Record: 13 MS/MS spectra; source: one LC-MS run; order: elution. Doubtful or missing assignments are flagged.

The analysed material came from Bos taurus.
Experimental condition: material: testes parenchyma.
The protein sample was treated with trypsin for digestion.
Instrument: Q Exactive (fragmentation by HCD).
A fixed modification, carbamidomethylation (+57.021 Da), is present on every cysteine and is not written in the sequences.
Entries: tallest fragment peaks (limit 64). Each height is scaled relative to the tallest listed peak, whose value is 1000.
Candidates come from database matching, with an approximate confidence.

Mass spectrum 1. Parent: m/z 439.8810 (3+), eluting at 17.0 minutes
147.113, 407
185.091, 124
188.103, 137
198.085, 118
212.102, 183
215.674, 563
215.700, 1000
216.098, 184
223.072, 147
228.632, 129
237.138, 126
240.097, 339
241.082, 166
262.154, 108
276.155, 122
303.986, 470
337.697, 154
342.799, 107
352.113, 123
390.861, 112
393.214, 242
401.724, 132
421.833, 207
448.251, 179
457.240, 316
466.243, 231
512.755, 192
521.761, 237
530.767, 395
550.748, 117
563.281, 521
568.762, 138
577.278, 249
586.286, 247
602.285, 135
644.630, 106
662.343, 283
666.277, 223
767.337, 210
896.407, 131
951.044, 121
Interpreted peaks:
y1+	147.113
b2-H2O+	240.097
b2-NH3+	241.082
y2+	276.155
y5++	337.697
y6-NH3++	393.214
y6++	401.724
y7-H2O++	457.240
y7++	466.243
y8-H2O++	521.761
y8++	530.767
y9-NH3++	586.286
Sequence: EQEEQERLEK
Reliability: high, 99%
Close rivals: none
Calculated mass: 1316.6208 Da; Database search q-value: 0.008

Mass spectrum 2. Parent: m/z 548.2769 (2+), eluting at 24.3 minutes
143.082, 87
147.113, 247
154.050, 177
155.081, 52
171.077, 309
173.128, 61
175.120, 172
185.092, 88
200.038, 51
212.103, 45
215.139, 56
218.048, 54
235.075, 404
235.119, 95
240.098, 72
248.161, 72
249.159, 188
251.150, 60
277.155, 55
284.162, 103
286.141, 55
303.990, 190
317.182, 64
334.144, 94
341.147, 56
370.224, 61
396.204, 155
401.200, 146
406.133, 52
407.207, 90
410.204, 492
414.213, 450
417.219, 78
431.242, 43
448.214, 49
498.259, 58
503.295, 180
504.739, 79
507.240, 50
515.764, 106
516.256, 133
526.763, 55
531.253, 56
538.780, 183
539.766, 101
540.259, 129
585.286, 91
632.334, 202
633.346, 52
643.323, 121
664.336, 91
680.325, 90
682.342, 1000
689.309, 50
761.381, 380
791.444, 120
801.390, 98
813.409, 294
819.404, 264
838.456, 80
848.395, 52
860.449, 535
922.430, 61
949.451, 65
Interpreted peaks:
y1+	147.113
y2+	248.161
a2+	249.159
b2+	277.155
b3-H2O+	396.204
y7-H2O++	401.200
y7++	410.204
b3+	414.213
y4+	498.259
precursor-NH3++	539.766
y5+	585.286
y6-H2O+	664.336
y6+	682.342
y7-H2O+	801.390
y7+	819.404
b7+	848.395
b8+	949.451
Sequence: YLHPSSYTK
Reliability: high, 99%
Close rivals: none
Calculated mass: 1094.5397 Da; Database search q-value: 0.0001

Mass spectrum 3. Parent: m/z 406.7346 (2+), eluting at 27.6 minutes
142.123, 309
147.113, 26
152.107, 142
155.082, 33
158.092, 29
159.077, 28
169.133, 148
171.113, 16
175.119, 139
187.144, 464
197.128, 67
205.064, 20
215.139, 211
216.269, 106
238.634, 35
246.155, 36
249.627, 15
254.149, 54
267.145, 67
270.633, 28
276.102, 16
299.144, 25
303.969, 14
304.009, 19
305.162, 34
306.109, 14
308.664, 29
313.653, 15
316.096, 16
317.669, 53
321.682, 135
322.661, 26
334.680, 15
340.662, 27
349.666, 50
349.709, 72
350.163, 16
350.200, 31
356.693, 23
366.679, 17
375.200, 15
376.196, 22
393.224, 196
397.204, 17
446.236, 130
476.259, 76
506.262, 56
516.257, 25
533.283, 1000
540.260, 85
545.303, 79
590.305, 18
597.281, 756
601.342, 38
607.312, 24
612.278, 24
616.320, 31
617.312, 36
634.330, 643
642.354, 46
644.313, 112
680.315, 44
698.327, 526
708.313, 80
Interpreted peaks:
y1-NH3+	158.092
b2+	171.113
y1+	175.119
y2+	246.155
y6++	321.682
y3+	375.200
y4+	446.236
y5+	545.303
y6+	642.354
Sequence: LGPVAEAR
Reliability: fairly high, 90%
Close rivals: none
Calculated mass: 811.4552 Da; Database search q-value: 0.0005

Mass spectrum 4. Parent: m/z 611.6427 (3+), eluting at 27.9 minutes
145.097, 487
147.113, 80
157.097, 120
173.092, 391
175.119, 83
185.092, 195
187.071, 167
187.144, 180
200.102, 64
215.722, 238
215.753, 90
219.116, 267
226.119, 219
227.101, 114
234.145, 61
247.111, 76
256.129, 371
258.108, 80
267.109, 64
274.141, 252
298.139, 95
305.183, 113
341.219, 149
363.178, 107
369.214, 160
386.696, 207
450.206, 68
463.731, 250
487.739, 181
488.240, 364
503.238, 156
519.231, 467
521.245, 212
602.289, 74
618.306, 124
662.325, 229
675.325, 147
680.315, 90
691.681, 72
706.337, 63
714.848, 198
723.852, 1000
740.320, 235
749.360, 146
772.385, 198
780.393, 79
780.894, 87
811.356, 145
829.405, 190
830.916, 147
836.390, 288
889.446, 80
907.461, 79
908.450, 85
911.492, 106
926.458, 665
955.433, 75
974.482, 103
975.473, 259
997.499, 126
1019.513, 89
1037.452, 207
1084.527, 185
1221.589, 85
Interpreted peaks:
a2+	145.097
y1+	147.113
b2+	173.092
int(PQ)	226.119
y2+	234.145
b3-H2O+	256.129
b3+	274.141
y3+	305.183
int(PQH)	363.178
b4-H2O+	369.214
y8++	386.696
int(PQHS)	450.206
y10++	463.731
int(PQHSA)	521.245
y13-H2O++	602.289
y6+	618.306
y7+	675.325
y15-H2O++	714.848
y15++	723.852
y8+	772.385
y16++	780.393
y16++ M+1	780.894
y9+	829.405
y17++	830.916
b9-H2O+	889.446
b9+	907.461
y10-H2O+	908.450
y10+	926.458
y11+	997.499
y12+	1084.527
y13+	1221.589
Sequence: TATIPQHSAPGPGPTDASK
Reliability: high, 99%
Close rivals: none
Calculated mass: 1831.9064 Da; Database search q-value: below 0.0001
Likely interfering peptide: DAAQSSPAFGDR [z=2] - y1+ 175.119, b2+ 187.071, b3+ 258.108, y6+ 662.325, y7+ 749.360, y8+ 836.390

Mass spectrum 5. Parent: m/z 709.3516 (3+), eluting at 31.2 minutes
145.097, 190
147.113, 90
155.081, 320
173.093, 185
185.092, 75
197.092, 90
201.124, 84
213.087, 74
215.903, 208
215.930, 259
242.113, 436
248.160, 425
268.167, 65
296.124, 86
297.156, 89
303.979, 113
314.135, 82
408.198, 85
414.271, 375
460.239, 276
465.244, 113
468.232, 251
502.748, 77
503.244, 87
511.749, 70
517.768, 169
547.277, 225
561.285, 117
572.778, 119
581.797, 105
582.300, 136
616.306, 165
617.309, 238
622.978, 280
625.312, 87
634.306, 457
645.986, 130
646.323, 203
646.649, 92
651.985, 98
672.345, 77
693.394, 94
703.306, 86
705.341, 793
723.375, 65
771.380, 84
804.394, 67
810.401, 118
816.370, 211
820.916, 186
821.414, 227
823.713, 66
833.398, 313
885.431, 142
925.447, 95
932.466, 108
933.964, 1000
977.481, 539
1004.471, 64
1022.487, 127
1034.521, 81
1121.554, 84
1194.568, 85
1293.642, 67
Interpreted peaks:
a2+	145.097
y1+	147.113
b2-H2O+	155.081
b2+	173.093
int(SP)	185.092
int(PD)	213.087
b3-H2O+	242.113
y2+	248.160
int(SPE-H2O)	296.124
int(SPE)	314.135
y8-H2O++	408.198
y4+	460.239
y5+	547.277
y11++	572.778
y18+++	622.978
y6+	634.306
y19+++	651.985
y7+	705.341
b7-H2O+	723.375
y15++	771.380
y8-NH3+	816.370
y16++	820.916
b8-NH3+	821.414
y8+	833.398
y17++	885.431
y18-NH3++	925.447
y9+	932.466
y18++	933.964
y19++	977.481
b12+	1194.568
b13+	1293.642
Sequence: ATSPEVRPGSPDVQASSPDTK
Reliability: high, 99%
Close rivals: none
Calculated mass: 2125.0287 Da; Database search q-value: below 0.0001

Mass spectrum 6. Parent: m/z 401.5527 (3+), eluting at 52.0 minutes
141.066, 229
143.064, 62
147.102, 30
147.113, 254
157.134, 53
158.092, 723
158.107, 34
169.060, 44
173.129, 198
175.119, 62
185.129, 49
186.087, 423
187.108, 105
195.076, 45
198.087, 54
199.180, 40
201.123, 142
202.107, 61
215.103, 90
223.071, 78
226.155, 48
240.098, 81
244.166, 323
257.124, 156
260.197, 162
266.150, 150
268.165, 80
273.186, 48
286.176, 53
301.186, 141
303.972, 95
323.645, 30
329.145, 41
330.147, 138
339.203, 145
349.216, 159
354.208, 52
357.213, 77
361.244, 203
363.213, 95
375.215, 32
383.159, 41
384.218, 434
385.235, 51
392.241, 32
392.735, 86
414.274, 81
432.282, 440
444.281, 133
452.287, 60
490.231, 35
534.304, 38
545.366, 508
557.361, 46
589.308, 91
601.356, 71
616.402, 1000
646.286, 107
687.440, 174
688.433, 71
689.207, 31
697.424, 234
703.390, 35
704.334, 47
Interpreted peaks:
y1+	147.113
y2-H2O+	226.155
y2+	244.166
b6++	323.645
y4+	444.281
y5+	557.361
b6+	646.286
Sequence: MKGDVDISLPK
Reliability: fairly high, 90%
Close rivals: none
Calculated mass: 1201.6377 Da; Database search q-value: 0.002

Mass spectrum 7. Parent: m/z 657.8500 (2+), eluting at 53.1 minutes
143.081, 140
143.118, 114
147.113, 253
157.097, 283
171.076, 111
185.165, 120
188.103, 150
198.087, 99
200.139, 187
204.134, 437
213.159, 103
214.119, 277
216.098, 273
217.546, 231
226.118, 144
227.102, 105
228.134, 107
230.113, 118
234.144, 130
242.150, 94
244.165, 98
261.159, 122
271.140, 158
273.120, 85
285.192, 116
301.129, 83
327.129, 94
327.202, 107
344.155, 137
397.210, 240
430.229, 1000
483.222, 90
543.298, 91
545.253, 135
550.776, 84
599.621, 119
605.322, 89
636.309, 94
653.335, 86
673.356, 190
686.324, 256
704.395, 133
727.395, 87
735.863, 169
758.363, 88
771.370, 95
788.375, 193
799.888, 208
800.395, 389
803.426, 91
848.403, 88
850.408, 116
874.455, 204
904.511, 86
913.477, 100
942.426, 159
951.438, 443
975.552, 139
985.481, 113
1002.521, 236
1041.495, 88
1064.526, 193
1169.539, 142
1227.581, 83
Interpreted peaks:
b2+	143.081
y1+	147.113
b3+	214.119
y7+	803.426
y8+	874.455
y9-NH3+	985.481
y9+	1002.521
Sequence: AAAVQADDVDVLK
Reliability: fairly high, 90%
Close rivals: none
Calculated mass: 1313.6827 Da; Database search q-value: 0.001
Likely interfering peptide: VLQATVVAVGSGSK [z=2] - b2+ 213.159, y2+ 234.144, y7+ 605.322, y8+ 704.395, y10+ 904.511, y11+ 975.552

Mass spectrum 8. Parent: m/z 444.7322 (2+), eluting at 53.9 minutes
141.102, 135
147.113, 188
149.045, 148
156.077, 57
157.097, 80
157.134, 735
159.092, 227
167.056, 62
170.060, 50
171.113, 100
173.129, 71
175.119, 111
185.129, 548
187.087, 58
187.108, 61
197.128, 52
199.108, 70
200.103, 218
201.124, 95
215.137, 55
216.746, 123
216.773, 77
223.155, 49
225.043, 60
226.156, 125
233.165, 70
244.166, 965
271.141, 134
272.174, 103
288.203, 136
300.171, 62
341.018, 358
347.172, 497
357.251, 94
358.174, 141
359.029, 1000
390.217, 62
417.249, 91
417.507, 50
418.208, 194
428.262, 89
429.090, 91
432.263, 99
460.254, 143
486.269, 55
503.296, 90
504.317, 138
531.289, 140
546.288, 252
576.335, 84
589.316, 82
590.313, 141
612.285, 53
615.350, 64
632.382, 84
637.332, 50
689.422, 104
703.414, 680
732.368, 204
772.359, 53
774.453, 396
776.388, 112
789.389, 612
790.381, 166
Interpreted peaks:
b2+	157.097
imm W	159.092
y1+	175.119
y2+	288.203
y5-NH3++	358.174
y3+	417.249
y4+	546.288
y5+	732.368
y6-NH3+	772.359
y6+	789.389
Sequence: VGWEELR
Reliability: high, 99%
Close rivals: none
Calculated mass: 887.4501 Da; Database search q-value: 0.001
Likely interfering peptide: LAAQFIPK [z=2] - y1+ 147.113, b2+ 185.129, y2+ 244.166, y3+ 357.251, y4+ 504.317, y6+ 703.414, y7+ 774.453

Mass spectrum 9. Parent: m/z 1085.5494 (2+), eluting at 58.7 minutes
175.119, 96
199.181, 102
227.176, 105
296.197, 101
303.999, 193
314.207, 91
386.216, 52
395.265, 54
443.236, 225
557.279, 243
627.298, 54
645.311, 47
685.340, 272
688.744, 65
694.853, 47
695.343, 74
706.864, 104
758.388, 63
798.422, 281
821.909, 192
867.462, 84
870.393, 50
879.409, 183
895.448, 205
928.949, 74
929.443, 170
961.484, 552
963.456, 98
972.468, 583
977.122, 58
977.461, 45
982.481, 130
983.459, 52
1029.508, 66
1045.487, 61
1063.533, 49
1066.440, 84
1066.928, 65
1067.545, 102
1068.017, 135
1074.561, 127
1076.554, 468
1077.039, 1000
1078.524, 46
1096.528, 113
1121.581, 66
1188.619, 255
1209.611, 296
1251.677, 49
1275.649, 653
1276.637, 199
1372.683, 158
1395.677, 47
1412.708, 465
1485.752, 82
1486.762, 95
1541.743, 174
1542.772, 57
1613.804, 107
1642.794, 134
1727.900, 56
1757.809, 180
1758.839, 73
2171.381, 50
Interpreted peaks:
y1+	175.119
a2+	199.181
b2+	227.176
b3-H2O+	296.197
b3+	314.207
y3+	386.216
b4-H2O+	395.265
y4+	443.236
y5+	557.279
y6+	685.340
y12++	706.864
b7+	758.388
y7+	798.422
y14++	821.909
a8+	867.462
y15-H2O++	870.393
y15++	879.409
b8+	895.448
y16++	928.949
y8+	961.484
y17-H2O++	963.456
y17++	972.468
b9+	982.481
y9+	1074.561
precursor-H2O++	1076.554
precursor-NH3++	1077.039
b10-H2O+	1078.524
b10+	1096.528
y10+	1188.619
b11+	1209.611
y11+	1275.649
b12+	1372.683
y12-NH3+	1395.677
y12+	1412.708
b13+	1485.752
b13+ M+1	1486.762
y13+	1541.743
b14+	1613.804
y14+	1642.794
y15+	1757.809
Sequence: LISVDTEHSNIYLQNGPNR
Reliability: high, 99%
Close rivals: none
Calculated mass: 2169.0814 Da; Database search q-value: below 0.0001

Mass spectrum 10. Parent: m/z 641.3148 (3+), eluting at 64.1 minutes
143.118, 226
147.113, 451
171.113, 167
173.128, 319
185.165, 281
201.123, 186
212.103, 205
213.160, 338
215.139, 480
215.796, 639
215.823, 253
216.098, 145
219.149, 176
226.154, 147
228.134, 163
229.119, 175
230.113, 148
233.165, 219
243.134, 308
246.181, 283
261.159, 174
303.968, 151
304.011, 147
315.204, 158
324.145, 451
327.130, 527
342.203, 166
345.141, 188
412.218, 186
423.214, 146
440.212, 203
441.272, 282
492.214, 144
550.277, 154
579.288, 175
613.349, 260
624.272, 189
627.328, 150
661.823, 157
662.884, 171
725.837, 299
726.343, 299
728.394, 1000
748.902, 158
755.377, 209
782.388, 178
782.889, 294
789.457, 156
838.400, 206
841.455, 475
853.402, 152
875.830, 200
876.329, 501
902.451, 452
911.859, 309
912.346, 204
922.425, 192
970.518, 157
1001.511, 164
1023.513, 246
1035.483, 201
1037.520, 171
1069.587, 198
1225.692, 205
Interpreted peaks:
b2+	324.145
b3+	423.214
y16+++	579.288
y5+	627.328
y6+	755.377
y7+	902.451
y8+	1001.511
Sequence: WHVDGPASAVFQEHVSR
Reliability: fairly high, 90%
Close rivals: none
Calculated mass: 1920.9231 Da; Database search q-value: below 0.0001

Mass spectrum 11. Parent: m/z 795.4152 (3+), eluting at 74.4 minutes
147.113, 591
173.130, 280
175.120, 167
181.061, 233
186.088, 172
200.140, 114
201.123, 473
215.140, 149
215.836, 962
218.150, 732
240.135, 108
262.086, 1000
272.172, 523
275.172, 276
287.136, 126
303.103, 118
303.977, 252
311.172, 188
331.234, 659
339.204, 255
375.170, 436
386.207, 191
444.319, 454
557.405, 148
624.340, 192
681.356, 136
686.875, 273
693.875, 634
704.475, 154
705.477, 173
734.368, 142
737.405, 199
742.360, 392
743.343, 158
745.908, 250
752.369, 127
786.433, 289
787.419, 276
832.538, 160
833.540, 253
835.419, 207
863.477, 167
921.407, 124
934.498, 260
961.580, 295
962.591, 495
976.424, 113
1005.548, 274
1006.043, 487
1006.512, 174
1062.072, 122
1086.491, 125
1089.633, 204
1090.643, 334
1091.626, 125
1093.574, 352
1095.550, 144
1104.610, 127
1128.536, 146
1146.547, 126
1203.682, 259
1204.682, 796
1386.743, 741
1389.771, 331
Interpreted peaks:
y1+	147.113
b2+	262.086
y2+	275.172
b3-CH4SO+	311.172
int(PLQ)	339.204
b3+	375.170
int(PSTPLQ)	624.340
y12++	693.875
y6-NH3+	752.369
b9-CH4SO+	934.498
y18++	1005.548
y18++ M+1	1006.043
y19++	1062.072
y9+	1093.574
b10+	1095.550
y12+	1386.743
Sequence: NM[Oxidation]LPSTPLQPPVPNLHEDIQK
Reliability: fairly high, 90%
Close rivals: none
Calculated mass: 2383.2206 Da; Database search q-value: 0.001
Likely interfering peptide: VTGQNQEQFLLLAK [z=2] - b2+ 201.123, y2+ 218.150, y3+ 331.234, b4+ 386.207, y4+ 444.319, y5+ 557.405, y6+ 704.475, y8+ 961.580, y9+ 1089.633, y10+ 1203.682

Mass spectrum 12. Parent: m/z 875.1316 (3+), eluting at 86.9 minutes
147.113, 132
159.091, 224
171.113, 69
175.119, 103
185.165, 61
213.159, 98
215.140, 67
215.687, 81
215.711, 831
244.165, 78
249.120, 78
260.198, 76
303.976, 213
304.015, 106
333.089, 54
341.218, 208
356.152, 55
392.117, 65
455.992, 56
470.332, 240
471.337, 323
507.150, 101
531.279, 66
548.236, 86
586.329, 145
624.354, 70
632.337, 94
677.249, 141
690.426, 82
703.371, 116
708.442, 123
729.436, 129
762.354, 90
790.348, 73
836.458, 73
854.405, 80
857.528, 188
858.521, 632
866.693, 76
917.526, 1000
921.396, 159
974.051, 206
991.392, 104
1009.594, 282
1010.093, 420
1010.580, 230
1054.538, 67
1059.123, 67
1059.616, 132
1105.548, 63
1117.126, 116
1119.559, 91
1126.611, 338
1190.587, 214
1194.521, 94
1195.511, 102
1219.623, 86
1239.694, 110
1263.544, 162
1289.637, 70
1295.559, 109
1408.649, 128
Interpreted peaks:
y1+	147.113
y2+	260.198
int(GCD)	333.089
b4+	392.117
b5+	507.150
b7+	677.249
b8+	790.348
y18++	917.526
y20++	1009.594
y20++ M+1	1010.093
y21++	1059.123
y21++ M+1	1059.616
y11+	1126.611
y12+	1239.694
Sequence: SSGCDVALPGVNVKLPTGQISGPEIK
Reliability: fairly high, 90%
Close rivals: none
Calculated mass: 2622.3687 Da; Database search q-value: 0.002

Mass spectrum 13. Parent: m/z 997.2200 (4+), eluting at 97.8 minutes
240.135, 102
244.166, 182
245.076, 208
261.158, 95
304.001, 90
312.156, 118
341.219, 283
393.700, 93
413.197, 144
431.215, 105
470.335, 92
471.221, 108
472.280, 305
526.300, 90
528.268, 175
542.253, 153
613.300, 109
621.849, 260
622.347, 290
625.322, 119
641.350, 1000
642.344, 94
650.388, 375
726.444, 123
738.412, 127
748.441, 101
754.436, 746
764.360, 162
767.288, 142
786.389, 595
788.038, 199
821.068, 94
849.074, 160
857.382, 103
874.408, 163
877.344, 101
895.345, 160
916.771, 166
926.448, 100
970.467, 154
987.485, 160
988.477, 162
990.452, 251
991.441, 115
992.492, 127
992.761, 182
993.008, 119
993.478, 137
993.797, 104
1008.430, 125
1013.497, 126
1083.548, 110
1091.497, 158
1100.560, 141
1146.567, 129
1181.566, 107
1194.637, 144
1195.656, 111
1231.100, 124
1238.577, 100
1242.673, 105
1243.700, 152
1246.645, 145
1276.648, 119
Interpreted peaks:
y6++	393.700
b20+++	764.360
y6+	786.389
b21+++	788.038
b22+++	821.068
b25+++	916.771
y8-CH4SO+	926.448
y8+	990.452
y9+	1091.497
b21++	1181.566
b22++	1231.100
y10+	1238.577
Sequence: ERPEISPPSDFEHTIHVGFDAVTGEFTGM[Oxidation]PEQWAR
Reliability: low, 60%
Close rivals: anything else [low, 40%]